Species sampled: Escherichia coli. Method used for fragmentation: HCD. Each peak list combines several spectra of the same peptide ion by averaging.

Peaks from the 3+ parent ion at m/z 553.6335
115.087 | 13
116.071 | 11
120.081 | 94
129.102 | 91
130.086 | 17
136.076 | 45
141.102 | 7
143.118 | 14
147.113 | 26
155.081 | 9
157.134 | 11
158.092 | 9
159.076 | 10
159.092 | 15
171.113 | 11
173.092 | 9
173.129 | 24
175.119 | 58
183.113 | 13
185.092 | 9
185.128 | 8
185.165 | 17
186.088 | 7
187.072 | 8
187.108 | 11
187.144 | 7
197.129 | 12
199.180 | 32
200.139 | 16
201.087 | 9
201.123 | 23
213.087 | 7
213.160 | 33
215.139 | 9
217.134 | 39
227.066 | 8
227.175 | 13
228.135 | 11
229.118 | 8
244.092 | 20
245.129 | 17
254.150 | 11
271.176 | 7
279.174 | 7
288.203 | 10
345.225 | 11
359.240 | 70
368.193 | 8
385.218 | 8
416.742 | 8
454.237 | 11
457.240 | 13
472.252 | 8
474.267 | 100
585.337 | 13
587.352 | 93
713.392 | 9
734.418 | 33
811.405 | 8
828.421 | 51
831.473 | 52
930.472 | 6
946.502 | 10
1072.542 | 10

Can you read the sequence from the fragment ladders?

For the precursor at m/z 553.6335 in charge state 3+, the neutral mass is 1657.879 Da.

y series, read from the C-terminus, beginning at water plus a proton (19.018):
y1 175.119: +156.101 = R
y2 288.203: +113.084 = L/I
y3 359.240: +71.037 = A
y4 474.267: +115.027 = tentatively D
y5 587.352: +113.085 = L/I
y6 734.418: +147.066 = F
y7 831.473: +97.055 = P
y8 946.502: +115.029 = D
Intact peptide (MH+) less the final y ion: 712.38 = an open gap

Reading the b ions from the N-terminus, with a proton (1.007) as the start:
b2 200.139: +199.132 = perhaps A + K (order unknown)
b4 385.218: +185.079 = perhaps A + N, or G + Q (order unknown)
b5 472.252: +87.034 = S
b6 585.337: +113.085 = L/I
b7 713.392: +128.055 = Q
b8 828.421: +115.029 = D
b10 1072.542: +244.121 = perhaps F + P, or L/I + M (order unknown)

Reading, N- to C-terminus: (199.132 Da)(185.079 Da)SLQDPFL(115.027 Da)ALR (unresolved stretches are given as masses). Any L could be I.

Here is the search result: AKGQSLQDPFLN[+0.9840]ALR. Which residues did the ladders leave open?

The gap of 199.132 is AK, calculated 199.132.
The gap of 185.079 is GQ, calculated 185.080.
The gap of 115.027 is N[+0.9840], calculated 115.027.
Total: 1657.879 Da calculated, 1657.879 Da from the precursor.

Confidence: confident
Fragment assignments:
120.081: b(3)-H2O²⁺
157.134: int(AL-CO)
158.092: y(1)-NH3
159.076: int(N[+0.9840]A-CO)
173.129: int(SL-CO)
175.119: y(1)
183.113: b(2)-NH3
185.092: int(DP-CO)
185.128: int(AL)
186.088: int(GQ)
187.072: int(N[+0.9840]A)
200.139: b(2)
201.123: int(SL)
213.087: int(DP)
217.134: int(PF-CO)
229.118: int(LN[+0.9840])
244.092: int(QD)
245.129: int(PF)
271.176: y(2)-NH3
288.203: y(2)
359.240: y(3)
368.193: b(4)-NH3
385.218: b(4)
454.237: b(5)-H2O
457.240: y(4)-NH3
472.252: b(5)
474.267: y(4)
585.337: b(6)
587.352: y(5)
713.392: b(7)
734.418: y(6)
828.421: b(8)
831.473: y(7)
946.502: y(8)
1072.542: b(10)